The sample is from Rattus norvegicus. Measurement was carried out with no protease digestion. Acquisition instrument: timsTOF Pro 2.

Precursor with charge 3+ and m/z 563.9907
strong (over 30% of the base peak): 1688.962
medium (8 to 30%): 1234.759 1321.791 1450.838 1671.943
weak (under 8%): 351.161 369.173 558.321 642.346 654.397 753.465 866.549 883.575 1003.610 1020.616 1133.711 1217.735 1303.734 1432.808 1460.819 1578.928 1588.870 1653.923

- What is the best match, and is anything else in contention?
  [-17.0265]-QKESTLHLVLRLRGG
Estimated probability: 99%

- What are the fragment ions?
  b3-H2O 351.161
b3 369.173
precursor-NH3 3+ 558.321
y6-NH3 654.397
y7-NH3 753.465
y8-NH3 866.549
y8 883.575
y9-NH3 1003.610
y10 1133.711
y11-NH3 1217.735
y11 1234.759
y12 1321.791
y13 1450.838
y14 1578.928